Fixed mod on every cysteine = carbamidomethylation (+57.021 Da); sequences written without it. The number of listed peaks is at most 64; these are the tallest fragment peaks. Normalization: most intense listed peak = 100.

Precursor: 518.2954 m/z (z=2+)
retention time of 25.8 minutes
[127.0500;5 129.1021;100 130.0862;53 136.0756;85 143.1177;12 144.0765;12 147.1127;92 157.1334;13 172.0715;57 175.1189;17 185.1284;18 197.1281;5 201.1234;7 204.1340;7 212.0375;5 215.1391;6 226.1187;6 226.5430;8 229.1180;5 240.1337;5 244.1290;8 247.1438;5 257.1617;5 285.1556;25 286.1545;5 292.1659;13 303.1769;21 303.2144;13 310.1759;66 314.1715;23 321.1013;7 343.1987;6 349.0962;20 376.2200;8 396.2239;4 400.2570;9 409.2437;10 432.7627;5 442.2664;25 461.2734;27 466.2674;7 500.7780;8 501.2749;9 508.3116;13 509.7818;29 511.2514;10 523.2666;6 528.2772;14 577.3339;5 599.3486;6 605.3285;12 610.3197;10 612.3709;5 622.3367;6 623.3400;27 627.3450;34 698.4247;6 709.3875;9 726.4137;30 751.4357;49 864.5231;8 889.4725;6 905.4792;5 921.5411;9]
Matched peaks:
y1 +K	147.1127
y2 +Y	310.1759
y3 +V	409.2437
y4 +V	508.3116
y5 +D	623.3400
y6 +K	751.4357
y6^2+	376.2200
y7 +I	864.5231
y7^2+	432.7627
y8 +G	921.5411
y8^2+	461.2734
b2 +NG	172.0715
b3 +I	285.1556
b5 +KD	528.2772
b6 +V	627.3450
b7 +V	726.4137
b8 +Y	889.4725
y1-H2O	129.1021
y1-NH3	130.0862
y2-H2O	292.1659
y5-H2O	605.3285
b4-NH3	396.2239
b5-NH3	511.2514
b6-NH3	610.3197
b7-NH3	709.3875
a2	144.0765
a3	257.1617
a6	599.3486
parent-NH3^2+	509.7818
internal KD	244.1290
internal DVV	314.1715
internal KDV	343.1987
internal KDVV	442.2664
immonium Y	136.0756
ID: NGIKDVVYK
Estimated confidence: 99%
Elemental formula: C47H78N12O14
Matched intensity: 78%
Cleavages seen: 8 of 8
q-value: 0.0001
Precursor neutral mass: 1034.576 Da
Residues whose order the peaks leave open: none

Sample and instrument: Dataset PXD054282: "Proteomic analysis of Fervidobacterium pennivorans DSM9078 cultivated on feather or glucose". In terms of species, the sample is from Fervidobacterium pennivorans DSM 9078. The protease used was trypsin. Which instrument? Orbitrap Exploris 480.